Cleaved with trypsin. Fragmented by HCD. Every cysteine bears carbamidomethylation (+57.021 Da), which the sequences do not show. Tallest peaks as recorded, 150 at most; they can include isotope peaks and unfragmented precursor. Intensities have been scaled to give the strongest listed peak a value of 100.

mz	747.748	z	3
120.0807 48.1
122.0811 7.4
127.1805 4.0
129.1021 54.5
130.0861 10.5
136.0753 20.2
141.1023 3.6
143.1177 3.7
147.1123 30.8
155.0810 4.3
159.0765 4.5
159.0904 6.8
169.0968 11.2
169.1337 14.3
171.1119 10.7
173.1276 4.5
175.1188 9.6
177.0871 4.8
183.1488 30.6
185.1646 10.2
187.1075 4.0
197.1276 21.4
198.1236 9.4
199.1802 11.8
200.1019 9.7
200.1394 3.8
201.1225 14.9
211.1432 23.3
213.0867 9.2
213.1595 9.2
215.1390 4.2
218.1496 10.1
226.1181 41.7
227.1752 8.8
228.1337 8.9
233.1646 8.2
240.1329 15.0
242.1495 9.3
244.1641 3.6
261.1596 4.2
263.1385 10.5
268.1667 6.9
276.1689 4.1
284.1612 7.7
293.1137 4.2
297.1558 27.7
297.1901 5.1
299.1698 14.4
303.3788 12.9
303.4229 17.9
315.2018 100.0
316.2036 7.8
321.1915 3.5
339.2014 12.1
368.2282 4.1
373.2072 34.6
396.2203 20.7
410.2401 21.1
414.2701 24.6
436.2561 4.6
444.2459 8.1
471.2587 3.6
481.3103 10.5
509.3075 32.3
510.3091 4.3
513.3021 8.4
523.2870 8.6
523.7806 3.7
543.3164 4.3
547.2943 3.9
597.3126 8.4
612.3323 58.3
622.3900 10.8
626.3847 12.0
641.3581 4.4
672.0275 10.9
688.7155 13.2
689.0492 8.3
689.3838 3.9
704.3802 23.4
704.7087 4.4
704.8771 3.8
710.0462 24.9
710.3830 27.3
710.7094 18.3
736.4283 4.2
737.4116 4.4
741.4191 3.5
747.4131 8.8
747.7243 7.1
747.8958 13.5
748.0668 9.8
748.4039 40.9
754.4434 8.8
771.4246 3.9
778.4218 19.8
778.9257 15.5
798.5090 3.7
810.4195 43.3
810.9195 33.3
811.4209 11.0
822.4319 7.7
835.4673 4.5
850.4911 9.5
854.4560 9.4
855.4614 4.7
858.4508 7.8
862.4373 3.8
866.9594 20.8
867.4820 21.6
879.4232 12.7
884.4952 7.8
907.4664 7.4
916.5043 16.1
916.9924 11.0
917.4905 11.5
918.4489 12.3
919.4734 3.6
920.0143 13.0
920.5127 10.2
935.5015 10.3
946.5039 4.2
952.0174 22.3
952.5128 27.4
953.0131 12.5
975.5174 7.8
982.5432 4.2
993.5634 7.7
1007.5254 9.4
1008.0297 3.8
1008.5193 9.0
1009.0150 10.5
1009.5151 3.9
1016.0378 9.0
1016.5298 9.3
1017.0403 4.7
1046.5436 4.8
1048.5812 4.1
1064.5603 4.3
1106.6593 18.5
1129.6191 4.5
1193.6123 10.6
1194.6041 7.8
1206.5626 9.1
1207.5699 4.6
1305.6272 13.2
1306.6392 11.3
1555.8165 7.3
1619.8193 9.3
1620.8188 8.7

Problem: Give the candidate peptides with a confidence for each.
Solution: LPQAVLPDTIFKM[Oxidation]EVEVPAK [99%]

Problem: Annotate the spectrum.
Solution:
147.1123  y1
218.1496  y2
315.2018  y3
414.2701  y4
543.3164  y5
771.4246  y7
918.4489  y8
1046.5436  y9
523.7806  y9^2+
1193.6123  y10
597.3126  y10^2+
704.3802  y12^2+
1619.8193  y14
810.4195  y14^2+
866.9594  y15^2+
916.5043  y16^2+
952.0174  y17^2+
1016.0378  y18^2+
1064.5603  y19^2+
710.0462  y19^3+
211.1432  b2
339.2014  b3
410.2401  b4
509.3075  b5
622.3900  b6
129.1021  y1-H2O
130.0861  y1-NH3
200.1394  y2-H2O
201.1225  y2-NH3
297.1901  y3-H2O
854.4560  y8-CH4SO
1129.6191  y10-CH4SO
778.4218  y14-CH4SO^2+
858.4508  y15-NH3^2+
884.4952  y16-CH4SO^2+
920.0143  y17-CH4SO^2+
1007.5254  y18-NH3^2+
321.1915  b3-H2O
183.1488  a2
481.3103  a5
141.1023  internal-PA-CO
143.1177  internal-AV-CO
169.0968  internal-PA
169.1337  internal-VP-CO
171.1119  internal-AV
185.1646  internal-VL-CO
197.1276  internal-VP
198.1236  internal-PQ-CO
200.1019  internal-QA
213.0867  internal-PD
213.1595  internal-VL
215.1390  internal-TI
226.1181  internal-PQ
233.1646  internal-IF-CO
261.1596  internal-IF
268.1667  internal-VPA
276.1689  internal-FK
297.1558  internal-PQA
299.1698  internal-QAV
396.2203  internal-PQAV
120.0807  immonium F
316.2036  y3 M+1
510.3091  b5 M+1
704.8771  y12^2+ M+1
710.3830  y19^3+ M+1
778.9257  y14-CH4SO^2+ M+1
810.9195  y14^2+ M+1
811.4209  y14^2+ M+2
855.4614  y8-CH4SO M+1
920.5127  y17-CH4SO^2+ M+1
952.5128  y17^2+ M+1
953.0131  y17^2+ M+2
1008.0297  y18-NH3^2+ M+1
1620.8188  y14 M+1